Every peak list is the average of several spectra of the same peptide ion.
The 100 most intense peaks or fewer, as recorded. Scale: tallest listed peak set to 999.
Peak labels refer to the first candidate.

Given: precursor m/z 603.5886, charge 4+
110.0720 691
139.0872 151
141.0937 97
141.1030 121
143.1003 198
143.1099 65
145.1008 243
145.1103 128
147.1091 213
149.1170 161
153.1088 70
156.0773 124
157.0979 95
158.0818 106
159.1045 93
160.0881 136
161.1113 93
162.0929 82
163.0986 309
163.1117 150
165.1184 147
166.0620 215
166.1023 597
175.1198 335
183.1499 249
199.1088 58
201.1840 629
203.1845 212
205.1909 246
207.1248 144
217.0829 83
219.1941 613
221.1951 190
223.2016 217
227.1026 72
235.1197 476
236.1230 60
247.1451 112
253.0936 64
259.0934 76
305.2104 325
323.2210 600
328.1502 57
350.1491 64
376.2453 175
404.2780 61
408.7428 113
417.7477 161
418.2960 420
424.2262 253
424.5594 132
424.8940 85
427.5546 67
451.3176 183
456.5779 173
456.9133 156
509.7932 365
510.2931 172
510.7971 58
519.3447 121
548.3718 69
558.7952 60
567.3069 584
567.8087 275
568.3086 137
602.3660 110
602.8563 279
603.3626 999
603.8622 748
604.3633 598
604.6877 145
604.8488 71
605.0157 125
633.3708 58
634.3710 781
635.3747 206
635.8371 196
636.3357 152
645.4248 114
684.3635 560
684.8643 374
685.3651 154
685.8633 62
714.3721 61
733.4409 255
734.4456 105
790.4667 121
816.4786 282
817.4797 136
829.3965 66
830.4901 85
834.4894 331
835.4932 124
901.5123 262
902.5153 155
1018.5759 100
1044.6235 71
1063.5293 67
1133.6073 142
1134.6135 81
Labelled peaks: 110.07 is imm(H), 305.21 is cleaved tag, 350.15 is int. PHN[Deamidated], 418.30 is b1, 424.23 is y8 3+, 424.56 is y8 3+ M+1, 424.89 is y8 3+ M+2, 451.32 is y1, 456.58 is y9 3+, 456.91 is y9 3+ M+1, 509.79 is y6 2+, 510.29 is y6 2+ M+1, 510.80 is y6 2+ M+2, 519.34 is b2, 548.37 is y2, 558.80 is y7-NH3 2+, 567.31 is y7 2+, 567.81 is y7 2+ M+1, 568.31 is y7 2+ M+2, 634.37 is b3, 635.37 is b3 M+1, 635.84 is y8 2+, 636.34 is y8 2+ M+1, 645.42 is y3, 684.36 is y9 2+, 684.86 is y9 2+ M+1, 685.37 is y9 2+ M+2, 685.86 is y9 2+ M+3, 733.44 is b4, 734.45 is b4 M+1, 816.48 is b5-H2O, 817.48 is b5-H2O M+1, 834.49 is b5, 835.49 is b5 M+1, 1018.58 is y6, 1044.62 is b7, 1133.61 is y7, 1134.61 is y7 M+1
What it could be:
- [iTRAQ8plex]-ITDVTPIPHN[Deamidated]GC[Carbamidomethyl]RPPK[iTRAQ8plex], probability 99%
Elemental formula: C92[13C]14H175N29[15N]2O30S
Protein match: Small ribosomal subunit protein uS11 (rpsK, P0A7R9)
Position in protein: 110-125
Order not fixed by the main ion series: P6-I7, G11-R13

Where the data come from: The sample originates from Escherichia coli. Fragmentation type: HCD.